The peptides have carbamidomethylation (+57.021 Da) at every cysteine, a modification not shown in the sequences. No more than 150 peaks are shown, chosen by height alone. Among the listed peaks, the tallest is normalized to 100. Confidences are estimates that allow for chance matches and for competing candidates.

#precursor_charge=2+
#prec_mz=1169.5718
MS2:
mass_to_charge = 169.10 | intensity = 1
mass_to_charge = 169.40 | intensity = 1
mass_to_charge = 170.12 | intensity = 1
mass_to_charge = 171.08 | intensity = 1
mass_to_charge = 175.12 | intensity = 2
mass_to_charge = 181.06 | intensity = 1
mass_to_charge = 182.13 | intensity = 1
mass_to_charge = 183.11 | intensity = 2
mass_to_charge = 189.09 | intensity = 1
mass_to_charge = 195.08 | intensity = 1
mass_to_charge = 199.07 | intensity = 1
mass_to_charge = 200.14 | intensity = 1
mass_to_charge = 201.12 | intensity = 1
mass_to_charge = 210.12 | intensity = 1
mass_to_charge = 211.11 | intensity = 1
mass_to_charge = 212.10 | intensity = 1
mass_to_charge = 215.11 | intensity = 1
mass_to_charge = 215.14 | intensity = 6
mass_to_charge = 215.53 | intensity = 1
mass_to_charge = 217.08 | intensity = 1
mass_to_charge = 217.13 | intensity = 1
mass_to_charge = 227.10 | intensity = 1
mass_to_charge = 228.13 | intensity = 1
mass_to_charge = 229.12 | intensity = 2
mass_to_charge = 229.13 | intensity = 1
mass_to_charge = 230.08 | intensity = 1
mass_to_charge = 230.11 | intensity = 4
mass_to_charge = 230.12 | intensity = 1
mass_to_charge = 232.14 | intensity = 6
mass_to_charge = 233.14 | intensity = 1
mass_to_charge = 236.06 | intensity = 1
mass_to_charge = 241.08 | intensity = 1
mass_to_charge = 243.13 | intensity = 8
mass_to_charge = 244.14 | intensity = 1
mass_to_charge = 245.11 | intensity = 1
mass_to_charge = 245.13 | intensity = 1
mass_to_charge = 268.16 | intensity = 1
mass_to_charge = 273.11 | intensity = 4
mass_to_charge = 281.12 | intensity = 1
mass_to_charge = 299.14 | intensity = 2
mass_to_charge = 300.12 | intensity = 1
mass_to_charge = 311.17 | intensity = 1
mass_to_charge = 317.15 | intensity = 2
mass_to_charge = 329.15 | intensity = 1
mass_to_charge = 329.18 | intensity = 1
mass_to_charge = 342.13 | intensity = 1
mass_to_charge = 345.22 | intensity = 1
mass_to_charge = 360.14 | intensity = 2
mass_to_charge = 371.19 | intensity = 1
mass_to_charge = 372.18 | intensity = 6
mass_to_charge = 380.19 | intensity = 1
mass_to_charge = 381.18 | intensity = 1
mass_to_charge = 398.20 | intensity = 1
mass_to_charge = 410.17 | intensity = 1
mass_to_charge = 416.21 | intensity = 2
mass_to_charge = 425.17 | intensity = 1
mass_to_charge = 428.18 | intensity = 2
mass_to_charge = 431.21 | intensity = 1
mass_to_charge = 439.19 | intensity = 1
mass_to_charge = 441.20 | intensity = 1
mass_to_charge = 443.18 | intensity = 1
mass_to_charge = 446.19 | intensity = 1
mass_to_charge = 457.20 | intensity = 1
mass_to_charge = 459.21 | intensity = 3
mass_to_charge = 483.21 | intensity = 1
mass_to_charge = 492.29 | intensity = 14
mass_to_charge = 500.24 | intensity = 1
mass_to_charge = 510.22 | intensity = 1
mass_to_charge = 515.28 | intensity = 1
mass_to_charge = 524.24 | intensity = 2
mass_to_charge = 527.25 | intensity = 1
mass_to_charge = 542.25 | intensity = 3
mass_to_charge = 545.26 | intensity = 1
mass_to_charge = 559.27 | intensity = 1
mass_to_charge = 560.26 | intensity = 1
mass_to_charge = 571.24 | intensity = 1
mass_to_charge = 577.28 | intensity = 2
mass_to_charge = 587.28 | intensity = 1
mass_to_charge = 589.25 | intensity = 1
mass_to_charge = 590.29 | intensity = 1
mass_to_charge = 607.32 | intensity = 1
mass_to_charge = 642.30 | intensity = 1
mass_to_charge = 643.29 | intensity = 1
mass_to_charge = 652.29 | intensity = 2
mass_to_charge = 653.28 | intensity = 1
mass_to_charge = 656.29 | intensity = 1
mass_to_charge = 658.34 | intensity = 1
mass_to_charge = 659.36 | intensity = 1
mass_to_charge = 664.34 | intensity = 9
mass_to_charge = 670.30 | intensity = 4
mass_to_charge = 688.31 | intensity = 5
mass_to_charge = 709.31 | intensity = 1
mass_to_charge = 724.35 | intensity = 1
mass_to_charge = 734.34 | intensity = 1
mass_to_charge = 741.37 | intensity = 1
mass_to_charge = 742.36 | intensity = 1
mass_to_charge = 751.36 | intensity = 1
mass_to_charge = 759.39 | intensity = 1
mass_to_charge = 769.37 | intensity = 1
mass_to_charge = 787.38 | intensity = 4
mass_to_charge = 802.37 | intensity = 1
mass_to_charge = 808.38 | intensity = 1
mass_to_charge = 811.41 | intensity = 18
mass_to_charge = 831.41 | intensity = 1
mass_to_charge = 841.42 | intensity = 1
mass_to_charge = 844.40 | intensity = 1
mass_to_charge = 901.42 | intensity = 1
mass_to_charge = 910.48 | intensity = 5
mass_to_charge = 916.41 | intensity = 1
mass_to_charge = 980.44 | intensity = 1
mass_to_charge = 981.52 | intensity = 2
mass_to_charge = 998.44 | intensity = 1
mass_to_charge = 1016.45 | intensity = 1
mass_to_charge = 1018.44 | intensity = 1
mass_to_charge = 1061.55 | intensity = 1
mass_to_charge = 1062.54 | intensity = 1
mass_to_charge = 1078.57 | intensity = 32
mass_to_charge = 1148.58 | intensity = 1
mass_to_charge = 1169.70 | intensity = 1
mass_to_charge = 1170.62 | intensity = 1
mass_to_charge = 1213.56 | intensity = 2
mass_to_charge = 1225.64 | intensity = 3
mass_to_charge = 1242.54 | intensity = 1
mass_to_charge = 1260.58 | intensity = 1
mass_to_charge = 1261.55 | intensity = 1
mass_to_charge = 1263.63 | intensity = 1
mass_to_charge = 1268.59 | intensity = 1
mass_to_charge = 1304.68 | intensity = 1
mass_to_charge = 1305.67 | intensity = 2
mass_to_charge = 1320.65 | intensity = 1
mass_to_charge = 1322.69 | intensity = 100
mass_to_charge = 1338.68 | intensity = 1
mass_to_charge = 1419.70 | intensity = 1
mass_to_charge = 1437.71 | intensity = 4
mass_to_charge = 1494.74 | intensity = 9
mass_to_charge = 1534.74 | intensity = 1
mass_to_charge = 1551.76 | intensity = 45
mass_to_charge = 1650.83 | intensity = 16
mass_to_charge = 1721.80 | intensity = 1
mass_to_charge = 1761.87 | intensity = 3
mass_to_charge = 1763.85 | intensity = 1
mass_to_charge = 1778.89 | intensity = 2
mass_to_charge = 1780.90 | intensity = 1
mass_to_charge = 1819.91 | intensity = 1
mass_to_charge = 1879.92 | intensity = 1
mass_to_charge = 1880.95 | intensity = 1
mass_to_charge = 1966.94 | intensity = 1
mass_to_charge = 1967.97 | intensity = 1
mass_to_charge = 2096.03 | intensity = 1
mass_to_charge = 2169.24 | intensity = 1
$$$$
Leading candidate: VE[Methyl]ESTQVGGDPFPAVFGDFLGR, probability 65%; or VEE[Methyl]STQVGGDPFPAVFGDFLGR, probability 25%
Precursor neutral mass: 2337.129 Da
Ions assigned, assuming the first:
- internal-PA, 169.10
- internal-ST-H2O, 171.08
- y1, 175.12
- internal-ST, 189.09
- internal-ES-H2O, 199.07
- internal-QV-CO, 200.14
- internal-TQ-H2O, 212.10
- y2-NH3, 215.11
- a2, 215.14
- internal-ES, 217.08
- internal-PF-CO, 217.13
- internal-QV, 228.13
- internal-GGD, 230.08
- internal-TQ, 230.11
- y2, 232.14
- y2 iso1, 233.14
- b2, 243.13
- b2 iso1, 244.14
- internal-E[Methyl]E-CO, 245.11
- internal-PF, 245.13
- internal-PAV, 268.16
- internal-E[Methyl]E, 273.11
- internal-STQ-H2O, 299.14
- internal-TQV-H2O, 311.17
- internal-STQ, 317.15
- internal-VGGD, 329.15
- internal-TQV, 329.18
- internal-E[Methyl]ES-H2O, 342.13
- y3, 345.22
- internal-E[Methyl]ES, 360.14
- b3, 372.18
- internal-STQV, 416.21
- a4, 431.21
- b4-H2O, 441.20
- internal-ESTQ, 446.19
- b4, 459.21
- y4, 492.29
- b5-H2O, 542.25
- b5, 560.26
- internal-PAVFGD, 587.28
- y5-NH3, 590.29
- y5, 607.32
- internal-PFPAVF, 659.36
- y6, 664.34
- b6-H2O, 670.30
- b6, 688.31
- a7, 759.39
- b7-H2O, 769.37
- b7, 787.38
- y7, 811.41
- b8, 844.40
- b9, 901.42
- y8, 910.48
- y9, 981.52
- b10-H2O, 998.44
- b10, 1016.45
- y10, 1078.57
- y11, 1225.64
- b12, 1260.58
- y12-H2O, 1304.68
- y12-NH3, 1305.67
- y12, 1322.69
- y13-H2O, 1419.70
- y13, 1437.71
- y14, 1494.74
- y15-NH3, 1534.74
- y15, 1551.76
- y16, 1650.83
- y17-NH3, 1761.87
- y17, 1778.89
- y18, 1879.92

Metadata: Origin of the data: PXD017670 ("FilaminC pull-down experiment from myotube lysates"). Species in the dataset: Homo sapiens and Mus musculus. Recorded for this sample: strain: C2 myotubes; material: myotube lysate pull-down eluate (gel band). Proteins were proteolysed with trypsin. The experiment used Q Exactive as its mass spectrometer. The software merged each recognised isotope cluster into one peak at charge 1.